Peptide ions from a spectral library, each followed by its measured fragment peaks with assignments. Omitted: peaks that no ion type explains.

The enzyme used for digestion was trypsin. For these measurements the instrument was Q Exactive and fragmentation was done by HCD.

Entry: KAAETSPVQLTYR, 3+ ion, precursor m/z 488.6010
101.0715 191 Q immonium
102.0555 141 E immonium
136.0758 234 Y immonium
175.1190 365 y1
331.6845 165 y5-18(2+)
334.1726 106 b7-18(2+)
338.1826 109 y2
439.2299 359 y3
552.3167 652 y4
570.2887 546 b6-18
588.2989 784 b6
663.3467 178 y5-17
680.3727 999 y5
779.4454 111 y6
784.4218 270 b8
Probability: 99%

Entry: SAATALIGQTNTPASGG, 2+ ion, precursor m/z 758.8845
141.1022 88 internal PA-28
145.0609 176 internal SG
159.0769 151 b2
169.0972 175 internal PA
216.0976 104 internal TN
220.0930 233 y3
230.1139 140 b3
256.1294 182 internal PAS
313.1513 146 b4-18
370.1708 101 y5-18
384.1880 370 b5-18
388.1828 999 y5
402.1991 242 b5
487.2891 112 a6
489.2332 131 y6
497.2723 489 b6-18
515.2827 460 b6
610.3580 155 b7-18
628.3689 176 b7
871.3906 99 y10-18
889.4040 165 y10
1129.5925 105 b12
Probability: 99%

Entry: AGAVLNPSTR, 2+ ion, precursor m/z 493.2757
70.0659 47 P immonium
72.0816 336 V immonium
86.0971 150 L/I immonium
101.0714 42 a2
129.0659 182 b2
143.1181 125 internal AV-28
171.1122 65 internal AV
175.1187 95 y1
185.1647 61 internal VL-28
200.1031 648 b3
213.1597 67 internal VL
228.1347 131 internal LN
271.1765 353 a4
299.1712 239 b4
341.2191 50 internal GAVL
460.2514 714 y4
574.2941 728 y5
687.3786 999 y6
786.4456 192 y7
857.4772 45 y8
914.4998 36 y9
Probability: 99%